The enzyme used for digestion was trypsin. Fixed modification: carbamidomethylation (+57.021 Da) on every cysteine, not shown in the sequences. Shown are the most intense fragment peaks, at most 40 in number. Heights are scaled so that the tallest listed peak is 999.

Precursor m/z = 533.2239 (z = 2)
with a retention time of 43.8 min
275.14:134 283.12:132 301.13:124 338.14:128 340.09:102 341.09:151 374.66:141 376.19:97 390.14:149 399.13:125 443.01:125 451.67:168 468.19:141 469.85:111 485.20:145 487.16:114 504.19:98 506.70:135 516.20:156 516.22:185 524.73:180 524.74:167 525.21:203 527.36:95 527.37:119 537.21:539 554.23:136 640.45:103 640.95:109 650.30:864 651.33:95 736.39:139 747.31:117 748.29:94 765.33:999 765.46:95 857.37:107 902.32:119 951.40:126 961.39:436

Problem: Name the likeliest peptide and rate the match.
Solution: NWDLFY(ph)K - 99%

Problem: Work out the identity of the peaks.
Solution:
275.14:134[n/a] 283.12:132[b2-H2O] 301.13:124[b2] 338.14:128[n/a] 340.09:102[n/a] 341.09:151[n/a] 374.66:141[n/a] 376.19:97[DLF internal] 390.14:149[y2] 399.13:125[b3-NH3] 443.01:125[n/a] 451.67:168[n/a] 468.19:141[n/a] 469.85:111[n/a] 485.20:145[n/a] 487.16:114[n/a] 504.19:98[LFY(ph) internal] 506.70:135[n/a] 516.20:156[n/a] 516.22:185[n/a] 524.73:180[n/a] 524.74:167[n/a] 525.21:203[n/a] 527.36:95[n/a] 527.37:119[n/a] 537.21:539[y3] 554.23:136[n/a] 640.45:103[n/a] 640.95:109[n/a] 650.30:864[y4] 651.33:95[n/a] 736.39:139[n/a] 747.31:117[y5-H2O] 748.29:94[y5-NH3] 765.33:999[y5] 765.46:95[n/a] 857.37:107[n/a] 902.32:119[b6-NH3] 951.40:126[y6] 961.39:436[n/a]

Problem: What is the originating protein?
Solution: tRNA N(3)-cytidine methyltransferase METTL6 (METTL6, Q8TCB7), residues 44 to 50.

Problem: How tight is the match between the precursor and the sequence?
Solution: The deviation from the calculated m/z of 533.2257 is -3.4 ppm.

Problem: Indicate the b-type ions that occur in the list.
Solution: b2.

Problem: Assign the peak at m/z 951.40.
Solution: The peak at m/z 951.40 belongs to y6, i.e. the last 6 residues (WDLFYK), charge 1+.